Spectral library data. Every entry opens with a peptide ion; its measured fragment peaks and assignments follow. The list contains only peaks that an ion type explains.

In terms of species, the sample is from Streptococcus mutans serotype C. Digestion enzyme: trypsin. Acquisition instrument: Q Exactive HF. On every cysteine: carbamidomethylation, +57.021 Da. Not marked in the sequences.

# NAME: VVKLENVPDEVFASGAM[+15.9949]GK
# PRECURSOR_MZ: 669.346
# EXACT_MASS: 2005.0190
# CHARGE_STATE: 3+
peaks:
171.148 | 22 a2
191.118 | 16 int(FA-CO)
204.135 | 24 y2
213.086 | 62 int(PD)
219.113 | 8 int(FA)
245.078 | 7 int(DE)
287.171 | 16 y3-CH4SO
342.128 | 85 int(PDE)
351.169 | 27 y3
415.232 | 35 y5-CH4SO
441.199 | 31 int(VPDE)
456.243 | 9 int(LENV)
479.230 | 38 y5
502.262 | 69 y6-CH4SO
566.258 | 100 y6
569.372 | 9 b5
573.298 | 53 y7-CH4SO
637.300 | 89 y7
683.405 | 36 b6
720.367 | 80 y8-CH4SO
765.453 | 10 b7-NH3
782.473 | 73 b7
784.366 | 88 y8
819.436 | 10 b16-H2O++
883.431 | 9 y9
994.555 | 11 b9
1106.571 | 12 b10-NH3
1123.605 | 50 b10
1222.647 | 25 b11
Match confidence: confident, 99%

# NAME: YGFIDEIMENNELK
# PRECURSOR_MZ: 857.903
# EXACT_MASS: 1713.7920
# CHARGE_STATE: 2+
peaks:
120.081 | 100 Imm-F
129.102 | 4 y1-H2O
130.086 | 3 y1-NH3
136.076 | 19 Imm-Y
147.112 | 5 y1
177.102 | 4 int(GF-CO)
193.097 | 4 a2
205.097 | 5 int(GF)
221.092 | 29 b2
229.093 | 3 int(NN)
229.118 | 4 int(ID)
233.165 | 14 int(FI-CO)
244.092 | 3 int(EN)
245.075 | 6 int(DE)
260.197 | 6 y2
261.159 | 4 int(FI)
318.179 | 3 int(GFI)
340.164 | 3 a3
357.175 | 3 int(NEL)
368.160 | 39 b3
371.228 | 4 y3-H2O
376.185 | 4 int(FID)
389.238 | 3 y3
433.207 | 3 int(GFID)
503.282 | 8 y4
578.259 | 4 b5-H2O
600.302 | 5 y5-NH3
617.326 | 17 y5
728.358 | 3 y6-H2O
746.368 | 20 y6
860.377 | 5 y7-NH3
877.407 | 41 y7
973.466 | 3 y8-NH3
990.491 | 24 y8
1101.528 | 5 y9-H2O
1119.532 | 17 y9
1216.555 | 3 y10-H2O
1217.533 | 6 y10-NH3
1234.560 | 49 y10
1330.610 | 3 y11-NH3
1347.645 | 15 y11
1551.740 | 3 y13
Match confidence: confident, 99%